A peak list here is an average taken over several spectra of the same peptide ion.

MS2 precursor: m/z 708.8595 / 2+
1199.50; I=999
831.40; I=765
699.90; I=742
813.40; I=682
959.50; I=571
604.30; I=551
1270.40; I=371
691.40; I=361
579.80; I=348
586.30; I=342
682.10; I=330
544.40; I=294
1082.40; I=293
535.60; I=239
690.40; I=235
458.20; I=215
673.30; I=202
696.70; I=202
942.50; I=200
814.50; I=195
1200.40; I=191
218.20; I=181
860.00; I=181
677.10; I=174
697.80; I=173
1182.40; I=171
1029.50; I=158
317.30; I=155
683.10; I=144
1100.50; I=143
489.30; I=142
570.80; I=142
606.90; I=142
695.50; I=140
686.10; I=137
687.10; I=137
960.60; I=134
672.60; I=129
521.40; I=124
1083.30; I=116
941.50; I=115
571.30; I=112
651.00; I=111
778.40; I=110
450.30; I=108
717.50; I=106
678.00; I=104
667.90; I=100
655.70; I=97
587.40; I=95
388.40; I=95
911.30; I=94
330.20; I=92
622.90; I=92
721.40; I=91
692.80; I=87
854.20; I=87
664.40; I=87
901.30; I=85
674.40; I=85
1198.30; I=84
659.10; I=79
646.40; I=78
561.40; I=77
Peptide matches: {"Q(pyro)FAQQNLDTAVAK": 0.99}
Mods: cyclisation to pyroglutamate on Q1 | Calculated mass: 1415.7045 Da | Explained intensity: 59% | Bond coverage: 10 of 12
Interpreted peaks:
1199.50; I=999 b_11
831.40; I=765 y_8
699.90; I=742 prec-H2O++
813.40; I=682 b_7
959.50; I=571 y_9
604.30; I=551 y_6
1270.40; I=371 ?
691.40; I=361 ?
579.80; I=348 y_11++
586.30; I=342 b_5
682.10; I=330 ?
544.40; I=294 y_10++
1082.40; I=293 b_10-H2O
535.60; I=239 ?
690.40; I=235 ?
458.20; I=215 b_4
673.30; I=202 ?
696.70; I=202 ?
942.50; I=200 y_9-NH3
814.50; I=195 b_7 iso1
1200.40; I=191 b_11 iso1
218.20; I=181 y_2
860.00; I=181 ?
677.10; I=174 ?
697.80; I=173 ?
1182.40; I=171 ?
1029.50; I=158 b_9
317.30; I=155 y_3
683.10; I=144 ?
1100.50; I=143 b_10
489.30; I=142 y_5
570.80; I=142 ?
606.90; I=142 ?
695.50; I=140 ?
686.10; I=137 ?
687.10; I=137 ?
960.60; I=134 y_9 iso1
672.60; I=129 ?
521.40; I=124 ?
1083.30; I=116 b_10-H2O iso1
941.50; I=115 y_9-H2O
571.30; I=112 ?
651.00; I=111 ?
778.40; I=110 ?
450.30; I=108 ?
717.50; I=106 y_7
678.00; I=104 ?
667.90; I=100 ?
655.70; I=97 ?
587.40; I=95 b_5 iso1
388.40; I=95 ?
911.30; I=94 b_8-NH3
330.20; I=92 b_3
622.90; I=92 ?
721.40; I=91 ?
692.80; I=87 ?
854.20; I=87 ?
664.40; I=87 ?
901.30; I=85 ?
674.40; I=85 ?
1198.30; I=84 ?
659.10; I=79 ?
646.40; I=78 ?
561.40; I=77 ?

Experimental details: This one is from Schizosaccharomyces pombe. The method of fragmentation was CID. MS2 resolution: low (0.5 m/z tolerance).